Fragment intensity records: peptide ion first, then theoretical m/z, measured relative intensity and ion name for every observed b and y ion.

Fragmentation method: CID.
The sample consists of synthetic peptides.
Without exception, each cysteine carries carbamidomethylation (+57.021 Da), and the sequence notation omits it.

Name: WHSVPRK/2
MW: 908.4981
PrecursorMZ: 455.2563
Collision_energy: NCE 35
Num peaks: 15
147.113 18 y1+
250.171 99 y4++
303.214 10 y2+
304.153 8 b5++
324.146 739 b2+
362.217 281 y6++
382.204 216 b6++
400.267 102 y3+
411.178 61 b3+
499.335 93 y4+
510.246 19 b4+
586.367 999 y5+
607.299 2 b5+
723.426 25 y6+
763.400 32 b6+

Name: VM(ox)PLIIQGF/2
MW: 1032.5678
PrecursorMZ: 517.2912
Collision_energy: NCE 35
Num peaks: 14
166.086 173 y1+
223.108 198 y2+
247.111 22 b2+
344.164 10 b3+
351.166 228 y3+
457.248 107 b4+
464.250 857 y4+
570.332 999 b5+
577.334 32 y5+
683.416 348 b6+
787.471 11 y7+
811.475 351 b7+
868.496 212 b8+
934.507 75 y8+

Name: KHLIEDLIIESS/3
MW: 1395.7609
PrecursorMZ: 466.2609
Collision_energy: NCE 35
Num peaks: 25
190.126 2 b3++
193.082 88 y2+
246.668 10 b4++
266.161 11 b2+
311.190 29 b5++
322.124 33 y3+
368.703 34 b6++
379.245 32 b3+
425.245 111 b7++
435.209 39 y4+
481.787 69 b8++
492.329 24 b4+
538.329 232 b9++
548.293 17 y5+
602.850 559 b10++
621.372 15 b5+
634.840 12 y11++
646.366 999 b11++
661.377 14 y6+
736.399 13 b6+
776.404 3 y7+
849.483 12 b7+
905.446 1 y8+
962.567 29 b8+
1075.651 2 b9+

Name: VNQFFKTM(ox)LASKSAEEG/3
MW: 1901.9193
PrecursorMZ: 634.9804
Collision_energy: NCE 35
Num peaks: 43
205.082 25 y2+
214.119 81 b2+
334.124 17 y3+
342.177 106 b3+
354.164 9 y7++
382.708 10 b6++
389.682 11 y8++
405.162 30 y4+
433.232 18 b7++
446.225 54 y9++
489.246 123 b4+
492.194 39 y5+
506.750 37 b8++
519.742 65 y10++
563.292 84 b9++
570.266 100 y11++
598.810 129 b10++
620.289 167 y6+
636.314 5 b5+
642.326 19 b11++
706.374 34 b12++
707.321 644 y7+
707.848 644 y13++
749.890 42 b13++
764.409 39 b6+
778.358 215 y8+
781.382 993 y14++
785.408 117 b14++
845.411 999 y15++
849.930 564 b15++
865.457 157 b7+
891.442 103 y9+
902.433 126 y16++
914.451 99 b16++
1012.492 27 b8+
1038.477 10 y10+
1125.576 6 b9+
1139.525 15 y11+
1196.613 9 b10+
1267.620 2 y12+
1283.645 11 b11+
1411.740 1 b12+
1414.688 1 y13+

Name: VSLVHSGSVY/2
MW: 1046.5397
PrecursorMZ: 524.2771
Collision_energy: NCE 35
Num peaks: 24
182.081 388 y1+
187.108 75 b2+
281.150 78 y2+
300.192 26 b3+
312.179 1 b6++
325.151 1 y6++
340.690 2 b7++
368.182 14 y3+
374.685 1 y7++
384.206 28 b8++
399.260 46 b4+
431.227 115 y8++
433.740 232 b9++
474.743 24 y9++
512.235 47 y5+
536.319 67 b5+
623.351 22 b6+
649.294 142 y6+
680.373 54 b7+
748.362 174 y7+
767.405 264 b8+
861.446 305 y8+
866.473 999 b9+
948.479 121 y9+

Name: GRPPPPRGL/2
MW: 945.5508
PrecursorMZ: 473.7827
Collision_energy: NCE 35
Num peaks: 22
189.123 5 y2+
204.621 3 b4++
214.130 353 b2+
253.148 10 b5++
270.169 7 y5++
301.674 3 b6++
311.183 12 b3+
318.695 19 y6++
345.224 5 y3+
367.221 172 y7++
379.725 138 b7++
408.235 47 b4+
442.277 31 y4+
445.272 190 y8++
505.288 10 b5+
539.330 31 y5+
602.341 6 b6+
636.383 34 y6+
733.436 999 y7+
758.442 2 b7+
815.464 5 b8+
889.537 2 y8+

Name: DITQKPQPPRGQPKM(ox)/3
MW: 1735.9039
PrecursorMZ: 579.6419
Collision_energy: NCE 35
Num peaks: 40
166.053 32 y1+
196.104 3 y3++
229.118 151 b2+
260.133 2 y4++
293.663 3 b5++
294.148 23 y2+
330.166 107 b3+
342.190 8 b6++
391.201 108 y3+
406.219 9 b7++
415.221 9 y7++
454.745 13 b8++
458.225 70 b4+
463.747 346 y8++
503.272 20 b9++
519.260 41 y4+
527.777 45 y9++
576.281 1 y5+
576.303 1 y10++
586.320 20 b5+
609.833 29 b11++
640.351 422 y11++
673.862 289 b12++
683.372 34 b6+
704.380 224 y12++
732.382 26 y6+
754.904 879 y13++
786.436 999 b14++
811.431 64 b7+
811.446 64 y14++
829.435 24 y7+
908.484 24 b8+
926.488 468 y8+
1005.536 3 b9+
1054.546 4 y9+
1151.599 56 y10+
1161.637 2 b10+
1218.659 4 b11+
1279.694 1 y11+
1346.718 21 b12+

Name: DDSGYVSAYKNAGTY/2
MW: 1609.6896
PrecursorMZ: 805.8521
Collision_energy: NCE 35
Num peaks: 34
231.061 4 b2+
283.129 62 y2+
318.093 10 b3+
340.150 235 y3+
375.115 22 b4+
411.187 38 y4+
444.217 16 y8++
525.230 174 y5+
537.267 132 y10++
538.178 250 b5+
600.762 35 b11++
636.281 115 b12++
637.246 488 b6+
647.309 79 y12++
653.325 458 y6+
664.791 87 b13++
690.825 136 y13++
715.315 611 b14++
724.278 239 b7+
748.339 111 y14++
795.316 167 b8+
816.389 518 y7+
887.426 291 y8+
958.379 339 b9+
974.458 999 y9+
1073.526 411 y10+
1086.474 128 b10+
1200.517 116 b11+
1236.589 42 y11+
1271.554 349 b12+
1293.611 24 y12+
1328.575 175 b13+
1380.643 3 y13+
1429.623 41 b14+

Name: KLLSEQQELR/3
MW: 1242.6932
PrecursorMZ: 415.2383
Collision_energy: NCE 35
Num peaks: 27
144.605 1 y2++
175.119 165 y1+
178.139 1 b3++
209.126 19 y3++
242.186 150 b2+
273.156 178 y4++
286.176 48 b5++
288.203 591 y2+
337.185 829 y5++
350.205 539 b6++
355.270 699 b3+
401.706 69 y6++
417.246 21 y3+
442.302 121 b4+
445.222 486 y7++
478.756 212 b8++
501.764 126 y8++
535.298 72 b9++
545.304 999 y4+
558.306 53 y9++
571.345 492 b5+
673.363 102 y5+
699.404 188 b6+
802.405 1 y6+
827.462 19 b7+
889.437 3 y7+
956.505 7 b8+

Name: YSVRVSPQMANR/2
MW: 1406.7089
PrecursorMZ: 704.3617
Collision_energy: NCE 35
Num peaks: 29
251.103 28 b2+
289.162 31 y2+
350.171 9 b3+
360.199 51 y3+
395.216 21 b7++
402.195 21 y7++
459.246 112 b8++
491.239 109 y4+
506.272 283 b4+
524.766 81 b9++
529.780 77 y9++
560.284 103 b10++
579.314 175 y10++
605.341 181 b5+
617.306 42 b11++
619.298 74 y5+
622.830 104 y11++
692.373 369 b6+
716.351 553 y6+
789.425 21 b7+
803.383 999 y7+
902.451 850 y8+
917.484 312 b8+
1048.524 303 b9+
1058.552 11 y9+
1119.562 267 b10+
1157.621 2 y10+
1233.604 425 b11+
1244.653 5 y11+

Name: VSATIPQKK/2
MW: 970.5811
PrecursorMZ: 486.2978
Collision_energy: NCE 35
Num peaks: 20
147.113 22 y1+
187.108 89 b2+
258.145 20 b3+
275.208 40 y2+
307.205 9 y5++
357.729 32 y6++
359.193 84 b4+
393.248 611 y7++
403.266 17 y3+
413.245 18 b8++
436.764 639 y8++
472.277 112 b5+
500.319 999 y4+
569.329 4 b6+
613.403 230 y5+
697.388 10 b7+
714.451 312 y6+
785.488 343 y7+
825.483 31 b8+
872.520 99 y8+

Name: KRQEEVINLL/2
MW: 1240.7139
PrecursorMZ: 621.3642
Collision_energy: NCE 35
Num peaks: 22
245.186 39 y2+
285.203 15 b2+
336.177 4 b5++
359.229 34 y3+
385.711 28 b6++
413.262 10 b3+
442.253 135 b7++
472.313 29 y4+
499.275 623 b8++
542.305 455 b4+
555.817 999 b9++
557.317 4 y9++
571.381 14 y5+
671.347 98 b5+
700.424 10 y6+
770.416 222 b6+
829.467 1 y7+
883.500 408 b7+
957.525 6 y8+
997.543 151 b8+
1110.627 9 b9+
1113.626 16 y9+

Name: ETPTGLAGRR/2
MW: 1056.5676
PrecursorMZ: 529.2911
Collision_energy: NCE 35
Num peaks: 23
175.119 65 y1+
231.098 20 b2+
286.685 5 y5++
315.196 14 y6++
328.150 13 b3+
331.220 5 y2+
365.720 15 y7++
388.242 23 y3+
414.246 509 y8++
429.198 8 b4+
442.235 239 b9++
459.279 38 y4+
464.770 999 y9++
486.219 16 b5+
572.363 10 y5+
599.304 7 b6+
629.384 22 y6+
670.341 23 b7+
727.362 4 b8+
730.432 29 y7+
827.485 33 y8+
883.463 88 b9+
928.532 2 y9+